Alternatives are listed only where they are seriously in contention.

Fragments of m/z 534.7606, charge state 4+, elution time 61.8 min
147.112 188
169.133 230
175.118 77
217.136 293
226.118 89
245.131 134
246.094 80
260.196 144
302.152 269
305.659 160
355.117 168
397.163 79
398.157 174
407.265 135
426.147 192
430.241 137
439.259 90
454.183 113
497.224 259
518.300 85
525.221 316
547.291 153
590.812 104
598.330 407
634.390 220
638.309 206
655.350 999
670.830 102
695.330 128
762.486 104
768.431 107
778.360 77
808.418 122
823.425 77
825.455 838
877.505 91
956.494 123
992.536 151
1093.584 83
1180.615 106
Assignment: AGC(cam)HVIGTC(cam)STDDKVQFLK
Certainty: 99%
Alternative assignments: nothing close
PTMs: carbamidomethylation on C3 and carbamidomethylation on C9
Chemical formula: C90H146N26O30S2
Calculated monoisotopic mass: 2135.0140 Da
Error: -0.3 ppm
Explained intensity: 41%
Source protein: PTGR3 (MEDL_757, A0A8S3PQQ4)
Residues the ladder does not order: A1-V5, V15-Q16
Assigned peaks: 525.221 (b5), 497.224 (a5), 634.390 (y5), 638.309 (b6), 147.112 (y1), 355.117 (internal GC(cam)H), 547.291 (y9 2+), 992.536 (y8), 260.196 (y2), 407.265 (y3), 695.330 (b7), 454.183 (internal GC(cam)HV), 1180.615 (y10), 590.812 (y10 2+), 762.486 (y6), 670.830 (y11 2+), 877.505 (y7), 439.259 (y7 2+), 518.300 (y4-NH3), 1093.584 (y9), 397.163 (internal C(cam)HV), 778.360 (b8-H2O)
Likely also present: IMGIGPAPASR (2+), giving 175.118 (y1), 245.131 (b2), 302.152 (b3), 430.241 (y4), 598.330 (y6), 655.350 (y7), 768.431 (y8), 825.455 (y9), 956.494 (y10)

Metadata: Sample species: Mytilus edulis. Experimental condition: material: digestive gland mitochondria; extract: phosphoprotein enrichment; treatment: normoxic control. Enzymatic digestion was performed using trypsin. MS instrument: Q Exactive.